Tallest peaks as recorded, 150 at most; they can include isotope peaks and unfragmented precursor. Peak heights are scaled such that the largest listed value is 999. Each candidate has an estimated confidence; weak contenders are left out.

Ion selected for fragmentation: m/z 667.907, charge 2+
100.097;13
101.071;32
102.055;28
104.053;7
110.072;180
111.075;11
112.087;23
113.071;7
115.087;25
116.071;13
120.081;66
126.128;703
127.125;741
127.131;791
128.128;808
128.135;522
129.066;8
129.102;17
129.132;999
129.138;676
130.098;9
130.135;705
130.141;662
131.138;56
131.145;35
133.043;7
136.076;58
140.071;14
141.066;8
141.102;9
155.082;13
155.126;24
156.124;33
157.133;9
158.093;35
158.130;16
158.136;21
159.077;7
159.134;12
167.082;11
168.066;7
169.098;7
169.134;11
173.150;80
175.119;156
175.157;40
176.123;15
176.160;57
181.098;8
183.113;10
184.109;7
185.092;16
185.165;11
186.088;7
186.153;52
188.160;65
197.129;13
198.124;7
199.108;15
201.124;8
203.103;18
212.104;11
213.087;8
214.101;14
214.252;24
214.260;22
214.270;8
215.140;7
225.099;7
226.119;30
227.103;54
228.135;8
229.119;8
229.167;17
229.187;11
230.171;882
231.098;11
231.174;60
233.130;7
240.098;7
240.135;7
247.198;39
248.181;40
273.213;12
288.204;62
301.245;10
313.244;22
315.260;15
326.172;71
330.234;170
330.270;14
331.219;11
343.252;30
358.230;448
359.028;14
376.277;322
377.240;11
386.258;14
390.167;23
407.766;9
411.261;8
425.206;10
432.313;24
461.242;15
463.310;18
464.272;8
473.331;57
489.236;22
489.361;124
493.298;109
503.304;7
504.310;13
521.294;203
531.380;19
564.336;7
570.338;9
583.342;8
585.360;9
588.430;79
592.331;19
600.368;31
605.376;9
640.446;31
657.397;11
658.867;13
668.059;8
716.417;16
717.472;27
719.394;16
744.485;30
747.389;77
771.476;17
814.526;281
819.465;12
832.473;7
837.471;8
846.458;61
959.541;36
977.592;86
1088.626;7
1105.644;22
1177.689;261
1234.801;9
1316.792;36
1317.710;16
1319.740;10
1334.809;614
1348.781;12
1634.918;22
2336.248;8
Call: (tmt)-QYPEVIK(tmt) (prob. 0.99)
Protein: Bromodomain adjacent to zinc finger domain protein 2B (BAZ2B, Q9UIF8)
Organism: Homo sapiens
Neutral mass: 1333.799 Da
Order taken from the database: none
What each peak is:
  101.071 immonium Q
  102.055 immonium E
  126.128 tag reporter
  127.125 tag reporter
  127.131 tag reporter
  128.128 tag reporter
  128.135 tag reporter
  129.132 tag reporter
  129.138 tag reporter
  130.135 tag reporter
  130.141 tag reporter
  131.138 tag reporter
  131.145 tag reporter
  136.076 immonium Y
  230.171 intact tag
  231.174 intact tag isotope
  326.172 internal-PEV
  330.234 a1
  358.230 b1
  376.277 y1
  390.167 internal-YPE
  407.766 y5++
  489.236 internal-YPEV
  489.361 y2
  493.298 a2
  521.294 b2
  588.430 y3
  717.472 y4
  719.394 a4
  747.389 b4
  814.526 y5
  846.458 b5
  959.541 b6
  977.592 y6
  1334.809 parent

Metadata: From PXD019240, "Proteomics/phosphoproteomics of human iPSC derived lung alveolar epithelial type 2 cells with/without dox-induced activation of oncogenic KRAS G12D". Origin (species): Homo sapiens. Experimental condition: strain: iPSC line with NKX2-1 GFP and SFTPC tdTomato reporters; material: iPSC-derived alveolar epithelial type 2 cells; genotype: doxycycline-inducible KRAS G12D in AAVS1; extract: whole proteome; tmt mix: doxycycline vs vehicle. The digesting enzyme was trypsin. Data acquired on Q Exactive HF-X. The peak lists were processed by MaxQuant, which moves fragments of known charge to their 1+ m/z.